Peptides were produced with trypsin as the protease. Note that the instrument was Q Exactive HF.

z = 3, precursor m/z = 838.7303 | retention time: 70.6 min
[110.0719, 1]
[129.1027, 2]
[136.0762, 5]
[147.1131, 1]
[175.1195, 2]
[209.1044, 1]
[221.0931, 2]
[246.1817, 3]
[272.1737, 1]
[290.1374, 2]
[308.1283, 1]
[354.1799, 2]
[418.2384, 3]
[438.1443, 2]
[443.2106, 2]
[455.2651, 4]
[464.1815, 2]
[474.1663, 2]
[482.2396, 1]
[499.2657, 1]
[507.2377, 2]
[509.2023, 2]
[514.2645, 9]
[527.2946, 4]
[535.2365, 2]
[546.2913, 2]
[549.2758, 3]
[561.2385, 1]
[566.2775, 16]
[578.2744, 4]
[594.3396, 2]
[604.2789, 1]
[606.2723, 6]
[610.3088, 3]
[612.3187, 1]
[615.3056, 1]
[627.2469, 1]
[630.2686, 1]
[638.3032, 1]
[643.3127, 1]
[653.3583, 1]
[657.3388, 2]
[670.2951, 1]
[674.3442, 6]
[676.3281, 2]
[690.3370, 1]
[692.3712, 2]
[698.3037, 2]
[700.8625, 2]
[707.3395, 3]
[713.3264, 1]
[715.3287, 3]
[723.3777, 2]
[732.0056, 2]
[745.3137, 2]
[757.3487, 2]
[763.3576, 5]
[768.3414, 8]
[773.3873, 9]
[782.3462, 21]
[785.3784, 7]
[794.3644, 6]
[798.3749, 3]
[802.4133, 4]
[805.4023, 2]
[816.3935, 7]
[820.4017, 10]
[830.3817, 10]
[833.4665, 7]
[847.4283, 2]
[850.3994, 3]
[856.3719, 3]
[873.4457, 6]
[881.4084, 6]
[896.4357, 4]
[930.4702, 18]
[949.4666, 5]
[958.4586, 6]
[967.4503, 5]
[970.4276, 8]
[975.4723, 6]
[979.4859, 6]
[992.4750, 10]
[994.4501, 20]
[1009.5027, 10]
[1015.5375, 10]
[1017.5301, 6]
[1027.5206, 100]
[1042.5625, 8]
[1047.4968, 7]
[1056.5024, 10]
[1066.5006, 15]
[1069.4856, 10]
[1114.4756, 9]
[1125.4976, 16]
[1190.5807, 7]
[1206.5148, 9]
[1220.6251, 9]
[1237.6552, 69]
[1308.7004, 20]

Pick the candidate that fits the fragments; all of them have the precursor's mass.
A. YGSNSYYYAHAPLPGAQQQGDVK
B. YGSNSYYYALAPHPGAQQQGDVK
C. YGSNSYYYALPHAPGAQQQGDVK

YGSNSYYYAHAPLPGAQQQGDVK, option A.

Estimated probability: 0.99
Explained peaks: y1+ at 147.1131, y2+ at 246.1817, y5+ at 546.2913, y6+ at 674.3442, y7+ at 802.4133, y8+ at 873.4457, y9+ at 930.4702, y10+ at 1027.5206, y10++ at 514.2645, y12+ at 1237.6552, y13+ at 1308.7004, y14++ at 723.3777, b2+ at 221.0931, b3+ at 308.1283, b5+ at 509.2023, y1-H2O+ at 129.1027, y7-NH3+ at 785.3784, y10-H2O+ at 1009.5027, y12-NH3+ at 1220.6251, b11-H2O++ at 630.2686, internal AH at 209.1044, internal PGAQ at 354.1799, internal PGAQQ at 482.2396, internal YYAH at 535.2365, internal YYYA at 561.2385, Imm-H at 110.0719, Imm-Y at 136.0762